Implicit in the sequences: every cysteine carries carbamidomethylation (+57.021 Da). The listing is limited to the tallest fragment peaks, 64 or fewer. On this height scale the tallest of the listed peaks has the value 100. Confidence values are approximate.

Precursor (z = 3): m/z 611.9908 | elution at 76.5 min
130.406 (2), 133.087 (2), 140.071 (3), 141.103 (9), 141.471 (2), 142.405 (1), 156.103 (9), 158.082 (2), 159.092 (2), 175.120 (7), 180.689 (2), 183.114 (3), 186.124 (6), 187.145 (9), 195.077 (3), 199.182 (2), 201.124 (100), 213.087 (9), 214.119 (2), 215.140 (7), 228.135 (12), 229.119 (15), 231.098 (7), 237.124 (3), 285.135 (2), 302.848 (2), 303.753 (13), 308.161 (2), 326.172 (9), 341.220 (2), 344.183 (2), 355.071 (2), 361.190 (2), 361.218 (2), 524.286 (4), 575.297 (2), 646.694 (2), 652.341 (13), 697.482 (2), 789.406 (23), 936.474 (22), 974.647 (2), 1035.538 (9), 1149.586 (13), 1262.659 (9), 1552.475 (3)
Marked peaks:
y1: 175.120
int. NV-CO: 186.124
int. TI-CO: 187.145
a2: 201.124
int. ET-H2O: 213.087
int. NV: 214.119
int. TI: 215.140
int. IN: 228.135
b2: 229.119
int. ET: 231.098
int. FH: 285.135
int. IET-H2O: 326.172
int. IIN: 341.220
int. IET: 344.183
int. NVF: 361.190
y3: 361.218
y4: 524.286
y9++: 575.297
y5: 652.341
y6: 789.406
y7: 936.474
y8: 1035.538
y9: 1149.586
y10: 1262.659
Best candidate: DIETIINVFHQYSVR
Match confidence: 0.70
Other possibilities: DLETIINVFHQYSVR, probability 0.30
I/L variants: identical fragment masses.
Observed mass: 1832.951 Da

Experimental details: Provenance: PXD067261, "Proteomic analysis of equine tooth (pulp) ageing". The sample under study is from Equus caballus. Proteins were digested with trypsin. Acquired on Q Exactive HF.